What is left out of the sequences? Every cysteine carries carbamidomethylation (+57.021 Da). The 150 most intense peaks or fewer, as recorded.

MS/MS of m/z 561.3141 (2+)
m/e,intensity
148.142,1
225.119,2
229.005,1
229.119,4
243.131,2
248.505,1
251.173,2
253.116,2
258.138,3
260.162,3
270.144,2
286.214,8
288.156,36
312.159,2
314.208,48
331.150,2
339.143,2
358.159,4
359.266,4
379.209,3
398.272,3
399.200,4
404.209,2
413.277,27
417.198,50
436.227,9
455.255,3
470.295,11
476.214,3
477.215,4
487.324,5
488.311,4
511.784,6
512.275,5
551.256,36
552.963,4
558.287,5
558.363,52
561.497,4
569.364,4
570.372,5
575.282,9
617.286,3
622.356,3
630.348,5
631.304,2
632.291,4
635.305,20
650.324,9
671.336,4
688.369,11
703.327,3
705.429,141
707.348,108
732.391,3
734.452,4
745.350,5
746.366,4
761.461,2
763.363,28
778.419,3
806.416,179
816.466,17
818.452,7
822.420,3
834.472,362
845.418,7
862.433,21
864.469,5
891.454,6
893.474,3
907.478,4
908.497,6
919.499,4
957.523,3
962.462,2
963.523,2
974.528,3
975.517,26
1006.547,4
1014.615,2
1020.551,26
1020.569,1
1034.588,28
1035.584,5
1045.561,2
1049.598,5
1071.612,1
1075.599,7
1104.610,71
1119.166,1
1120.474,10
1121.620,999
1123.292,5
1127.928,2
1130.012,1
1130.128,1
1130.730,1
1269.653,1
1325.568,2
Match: SK[+72.0211]EFAQVIK, 0.75 or none of these, 0.25
Measured neutral mass: 1120.614 Da
Labelled peaks:
260.162 a2
270.144 b2-H2O
288.156 b2
359.266 y3
417.198 b3
470.295 y4-NH3
476.214 int(EFAQ)
487.324 y4
558.363 y5
635.305 b5
705.429 y6
745.350 b6-H2O
763.363 b6
816.466 y7-H2O
834.472 y7
862.433 b7
975.517 b8
1034.588 y8
1035.584 y8 isotope
1121.620 precursor

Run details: This one is from Mus musculus. Experimental condition: material: kidney. Digestion: trypsin. MS instrument: timsTOF Pro. Fragments with a clear isotope pattern were recalculated as singly charged ions.